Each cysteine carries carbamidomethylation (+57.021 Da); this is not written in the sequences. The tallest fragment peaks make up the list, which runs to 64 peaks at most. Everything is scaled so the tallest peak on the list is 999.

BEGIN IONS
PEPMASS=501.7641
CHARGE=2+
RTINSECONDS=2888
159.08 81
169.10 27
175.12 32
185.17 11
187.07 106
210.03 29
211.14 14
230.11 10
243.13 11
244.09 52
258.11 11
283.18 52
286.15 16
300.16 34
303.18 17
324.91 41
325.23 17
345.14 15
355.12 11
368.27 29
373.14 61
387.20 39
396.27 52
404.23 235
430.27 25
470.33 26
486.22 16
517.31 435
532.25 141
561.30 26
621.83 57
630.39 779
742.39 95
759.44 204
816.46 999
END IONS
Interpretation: DAGELITQR [99%]
Modified residues: none | Calculated monoisotopic mass: 1001.5142 Da | Intensity explained: 83% | Bonds covered: 7 of 8 | Measured neutral mass: 1001.514 Da | Cleavage: one end was not made by the enzyme | Stretches of unproven order: D1-A2
Peak identities:
a2: 159.08
y1: 175.12
b2: 187.07
int TQ: 230.11
int EL: 243.13
b3: 244.09
int AGE: 258.11
y2-NH3: 286.15
int GEL: 300.16
y2: 303.18
a4: 345.14
b4-H2O: 355.12
b4: 373.14
y3-NH3: 387.20
y3: 404.23
b5: 486.22
y4: 517.31
y5: 630.39
y6: 759.44
y7: 816.46

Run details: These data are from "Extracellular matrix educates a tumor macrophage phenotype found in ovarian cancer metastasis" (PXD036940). Source organism: Homo sapiens. Proteolytic enzyme: trypsin. What were the spectra measured on? Q Exactive.